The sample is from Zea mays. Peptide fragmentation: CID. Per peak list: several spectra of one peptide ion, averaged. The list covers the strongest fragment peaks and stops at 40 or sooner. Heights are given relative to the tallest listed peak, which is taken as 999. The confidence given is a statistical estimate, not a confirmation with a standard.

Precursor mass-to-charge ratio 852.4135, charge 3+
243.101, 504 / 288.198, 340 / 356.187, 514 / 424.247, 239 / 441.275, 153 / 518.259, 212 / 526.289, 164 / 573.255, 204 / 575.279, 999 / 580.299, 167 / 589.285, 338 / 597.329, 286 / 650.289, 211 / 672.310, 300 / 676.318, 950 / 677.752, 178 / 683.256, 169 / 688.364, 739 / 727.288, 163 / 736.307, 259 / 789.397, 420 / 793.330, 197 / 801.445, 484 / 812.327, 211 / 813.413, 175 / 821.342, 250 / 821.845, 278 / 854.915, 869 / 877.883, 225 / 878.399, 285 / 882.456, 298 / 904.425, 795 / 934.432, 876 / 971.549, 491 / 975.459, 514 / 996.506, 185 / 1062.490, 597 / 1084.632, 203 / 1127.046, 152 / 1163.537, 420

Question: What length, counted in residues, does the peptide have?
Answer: 25 amino acid residues.

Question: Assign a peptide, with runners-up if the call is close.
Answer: GANLLGASFFDADLTSADLSDADLR [0.99]

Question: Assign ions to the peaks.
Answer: b3 (243.10), y2 (288.20), b4 (356.19), b6 (526.29), b7-NH3 (580.30), y5 (589.29), b7 (597.33), y6 (676.32), y7 (789.40), b9-H2O (813.41), y8 (904.43), y9 (975.46), y10 (1062.49), y11 (1163.54)

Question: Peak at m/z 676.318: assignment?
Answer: The m/z 676.318 peak is y6, meaning the last 6 residues (SDADLR), charge 1+.